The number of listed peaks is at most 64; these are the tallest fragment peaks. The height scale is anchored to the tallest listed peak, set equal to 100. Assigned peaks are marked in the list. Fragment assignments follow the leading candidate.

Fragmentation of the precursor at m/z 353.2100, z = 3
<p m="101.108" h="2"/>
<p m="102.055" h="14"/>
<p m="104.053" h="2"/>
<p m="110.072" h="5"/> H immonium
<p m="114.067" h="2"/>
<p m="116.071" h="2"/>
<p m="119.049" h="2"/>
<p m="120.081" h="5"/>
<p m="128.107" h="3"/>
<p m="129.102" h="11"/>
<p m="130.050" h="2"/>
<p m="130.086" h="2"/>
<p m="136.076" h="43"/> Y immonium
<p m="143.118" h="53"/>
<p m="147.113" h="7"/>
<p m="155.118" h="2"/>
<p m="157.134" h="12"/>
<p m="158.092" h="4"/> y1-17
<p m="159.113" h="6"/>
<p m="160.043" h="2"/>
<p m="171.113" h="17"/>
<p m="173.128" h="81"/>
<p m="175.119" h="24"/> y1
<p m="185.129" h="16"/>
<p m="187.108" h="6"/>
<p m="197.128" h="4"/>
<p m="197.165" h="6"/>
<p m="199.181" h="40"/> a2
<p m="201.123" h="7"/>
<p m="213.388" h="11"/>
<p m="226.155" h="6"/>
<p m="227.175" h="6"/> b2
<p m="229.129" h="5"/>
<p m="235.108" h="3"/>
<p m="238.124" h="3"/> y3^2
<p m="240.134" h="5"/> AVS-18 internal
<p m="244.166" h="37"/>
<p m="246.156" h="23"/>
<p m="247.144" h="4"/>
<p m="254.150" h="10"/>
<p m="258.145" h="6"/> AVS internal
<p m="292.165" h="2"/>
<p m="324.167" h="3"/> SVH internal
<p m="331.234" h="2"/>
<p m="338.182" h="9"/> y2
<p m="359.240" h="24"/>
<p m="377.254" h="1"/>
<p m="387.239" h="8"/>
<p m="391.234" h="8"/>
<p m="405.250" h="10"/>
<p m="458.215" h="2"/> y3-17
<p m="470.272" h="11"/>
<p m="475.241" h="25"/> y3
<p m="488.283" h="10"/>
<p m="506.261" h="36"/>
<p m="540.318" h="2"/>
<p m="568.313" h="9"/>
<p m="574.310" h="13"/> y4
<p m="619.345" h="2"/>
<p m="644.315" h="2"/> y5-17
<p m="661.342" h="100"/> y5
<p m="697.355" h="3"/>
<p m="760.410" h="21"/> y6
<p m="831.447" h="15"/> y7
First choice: IIAVSVHYR (confidence 0.99)
Elemental formula: C49H80N14O12 | Stretches of unproven order: none

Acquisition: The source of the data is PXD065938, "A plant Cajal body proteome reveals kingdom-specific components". Sample from Nicotiana benthamiana. Experimental condition: material: leaf; extract: streptavidin-enriched biotinylated proteins; treatment: biotin labelling; method: Q Exactive HF, top7; pooled peak list. The digestion used trypsin. The peak lists were processed by MaxQuant, which moves fragments of known charge to their 1+ m/z.